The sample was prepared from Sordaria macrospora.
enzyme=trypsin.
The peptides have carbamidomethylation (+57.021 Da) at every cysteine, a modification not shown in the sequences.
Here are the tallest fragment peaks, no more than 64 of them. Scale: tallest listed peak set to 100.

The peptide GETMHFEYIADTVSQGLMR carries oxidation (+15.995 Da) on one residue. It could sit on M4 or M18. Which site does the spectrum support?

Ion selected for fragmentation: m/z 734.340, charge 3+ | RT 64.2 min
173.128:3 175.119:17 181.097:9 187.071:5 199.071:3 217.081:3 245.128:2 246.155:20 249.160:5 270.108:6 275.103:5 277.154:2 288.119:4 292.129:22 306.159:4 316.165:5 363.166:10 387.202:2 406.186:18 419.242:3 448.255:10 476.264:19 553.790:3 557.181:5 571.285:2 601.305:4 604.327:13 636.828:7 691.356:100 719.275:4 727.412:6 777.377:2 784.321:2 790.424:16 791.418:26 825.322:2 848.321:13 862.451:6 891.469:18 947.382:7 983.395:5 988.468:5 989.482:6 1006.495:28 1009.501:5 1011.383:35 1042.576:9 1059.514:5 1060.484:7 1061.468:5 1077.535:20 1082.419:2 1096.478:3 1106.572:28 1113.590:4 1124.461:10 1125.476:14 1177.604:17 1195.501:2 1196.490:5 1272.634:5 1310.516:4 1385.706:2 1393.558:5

A modification at M4 accounts for y6 at 691.356, y9 at 1006.495 and b8 at 1011.383, whereas one at M18 does not. The location is M4: GETM[Oxidation]HFEYIADTVSQGLMR.

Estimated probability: 99%
Matched peaks: 175.119 y1; 187.071 b2; 199.071 internal-DT-H2O; 217.081 internal-DT; 249.160 internal-YI-CO; 270.108 b3-H2O; 277.154 internal-YI; 288.119 b3; 306.159 y2; 387.202 y7-NH3++; 419.242 y3; 476.264 y4; 604.327 y5; 691.356 y6; 719.275 b6; 784.321 b7-CH4SO; 790.424 y7; 848.321 b7; 891.469 y8; 947.382 b8-CH4SO; 983.395 a8; 989.482 y9-NH3; 1006.495 y9; 1011.383 b8; 1059.514 y10-H2O; 1077.535 y10; 1096.478 a9; 1124.461 b9; 1195.501 b10; 1310.516 b11; 1393.558 b12-H2O